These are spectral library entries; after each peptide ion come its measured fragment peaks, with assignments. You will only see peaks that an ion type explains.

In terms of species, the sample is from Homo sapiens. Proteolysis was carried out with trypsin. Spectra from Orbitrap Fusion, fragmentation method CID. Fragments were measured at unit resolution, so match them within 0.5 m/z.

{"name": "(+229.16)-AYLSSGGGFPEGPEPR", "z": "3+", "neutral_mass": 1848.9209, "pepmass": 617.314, "mz": [781.48,391.36,535.48,922.48,577.10,461.86,376.27,555.30,684.26,464.71,493.25,521.91,676.90,498.26,272.19], "intensity": [1000,545,529,424,225,201,150,128,127,124,116,84,66,61,58], "label": ["y7","y7^2","b9^2","b8","b3","b8^2","b5^2","y5","y6","y8^2","y9^2","y10^2","b12^2","y4","y2"]}
Estimated confidence: almost certain

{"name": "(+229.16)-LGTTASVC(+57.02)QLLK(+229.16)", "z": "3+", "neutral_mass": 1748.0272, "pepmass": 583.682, "mz": [630.98,376.27,687.36,574.69,489.32,577.59,859.34,445.80,760.42,377.27,490.34,673.29,471.32], "intensity": [1000,462,407,399,394,102,82,81,74,71,69,59,47], "label": ["b10^2","y1","b11^2","y8^2 or b9^2","y2","precursor-H2O^3","b7","y5^2","b6","y1 13C","y2 13C","b5","y2-H2O"]}
Estimated confidence: almost certain